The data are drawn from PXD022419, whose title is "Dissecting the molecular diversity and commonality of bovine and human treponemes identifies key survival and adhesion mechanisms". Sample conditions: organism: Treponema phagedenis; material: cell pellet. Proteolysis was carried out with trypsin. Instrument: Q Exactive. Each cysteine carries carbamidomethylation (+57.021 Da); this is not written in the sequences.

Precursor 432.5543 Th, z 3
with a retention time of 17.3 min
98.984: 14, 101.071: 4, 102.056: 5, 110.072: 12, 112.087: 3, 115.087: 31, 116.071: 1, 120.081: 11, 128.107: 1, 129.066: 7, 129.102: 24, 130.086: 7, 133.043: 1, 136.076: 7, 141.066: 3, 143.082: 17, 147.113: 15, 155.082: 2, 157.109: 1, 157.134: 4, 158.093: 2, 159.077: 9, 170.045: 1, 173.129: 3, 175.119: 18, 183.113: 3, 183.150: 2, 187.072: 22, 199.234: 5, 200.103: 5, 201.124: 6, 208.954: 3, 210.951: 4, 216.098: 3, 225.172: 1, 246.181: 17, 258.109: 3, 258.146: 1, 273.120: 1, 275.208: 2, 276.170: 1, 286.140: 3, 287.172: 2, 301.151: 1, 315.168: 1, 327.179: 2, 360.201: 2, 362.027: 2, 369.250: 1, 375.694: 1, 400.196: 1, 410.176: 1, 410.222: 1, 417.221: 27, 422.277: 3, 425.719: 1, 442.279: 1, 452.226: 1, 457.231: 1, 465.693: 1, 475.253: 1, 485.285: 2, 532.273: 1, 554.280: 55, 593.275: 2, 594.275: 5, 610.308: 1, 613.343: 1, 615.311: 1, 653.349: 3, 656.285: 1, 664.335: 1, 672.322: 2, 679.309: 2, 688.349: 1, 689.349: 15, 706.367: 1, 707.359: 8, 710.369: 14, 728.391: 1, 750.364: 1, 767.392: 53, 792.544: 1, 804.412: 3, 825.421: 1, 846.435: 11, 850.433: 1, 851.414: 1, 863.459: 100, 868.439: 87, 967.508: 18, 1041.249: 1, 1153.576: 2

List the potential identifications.
AAGEVTGGVHGANR
Certainty: 0.99

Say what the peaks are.
175.119 y1+, 360.201 y3+, 417.221 y4+, 554.280 y5+, 653.349 y6+, 327.179 y6++, 710.369 y7+, 767.392 y8+, 868.439 y9+, 967.508 y10+, 1153.576 y12+, 143.082 b2+, 200.103 b3+, 157.109 y1-H2O+, 158.093 y1-NH3+, 400.196 y4-NH3+, 750.364 y8-NH3+, 850.433 y9-H2O+, 851.414 y9-NH3+, 425.719 y9-H2O++, 475.253 y10-H2O++, 115.087 a2+, 101.071 int(AG-CO), 129.066 int(AG), 141.066 int(TG-H2O), 159.077 int(TG), 173.129 int(VT-CO), 183.113 int(VT-H2O), 187.072 int(GE), 201.124 int(VT), 216.098 int(TGG), 258.109 int(AGE), 258.146 int(VTG), 286.140 int(GEV), 315.168 int(VTGG), 102.056 Imm-E, 110.072 Imm-H, 112.087 Imm-R-NH3

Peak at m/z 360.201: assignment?
The ion at m/z 360.201 is y3+, corresponding to the last 3 residues (ANR), charge 1+.

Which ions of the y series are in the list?
y1, y3, y4, y5, y6, y7, y8, y9, y10 and y12.

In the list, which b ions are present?
b2 and b3.

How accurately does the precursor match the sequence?
With a calculated m/z of 432.5532, the error comes to +2.5 ppm.